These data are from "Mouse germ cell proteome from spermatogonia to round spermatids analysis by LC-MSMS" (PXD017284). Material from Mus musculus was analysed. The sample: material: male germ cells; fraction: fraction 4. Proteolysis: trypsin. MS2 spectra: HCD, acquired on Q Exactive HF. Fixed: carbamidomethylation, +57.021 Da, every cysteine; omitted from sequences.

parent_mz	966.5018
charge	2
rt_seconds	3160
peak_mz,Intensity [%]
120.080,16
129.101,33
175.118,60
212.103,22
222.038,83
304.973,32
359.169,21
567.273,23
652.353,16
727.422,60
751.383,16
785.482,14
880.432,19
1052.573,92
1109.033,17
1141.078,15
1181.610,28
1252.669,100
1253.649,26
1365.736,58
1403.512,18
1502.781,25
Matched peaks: 175.118 (y1 +R), 727.422 (y7), 1052.573 (y10 +PLD), 1181.610 (y11 +E), 1252.669 (y12 +A), 1365.736 (y13 +L), 1502.781 (y14 +H), 212.103 (b2 +NP), 359.169 (b3 +F), 567.273 (b5 +AH), 751.383 (b7 +LA), 880.432 (b8 +E), 120.080 (immonium F)
Top candidate: NPFAHLAEPLDAAQPGKR
Reliability: 99%
Modifications: none; Explained intensity: 68%; Backbone bonds with an ion: 9 of 17; Protein: Cytoplasmic aconitate hydratase (Aco1, P28271); Species: Mus musculus; Precursor neutral mass: 1930.989 Da; Residues whose order the peaks leave open: N1-P2, P9-D11, A12-K17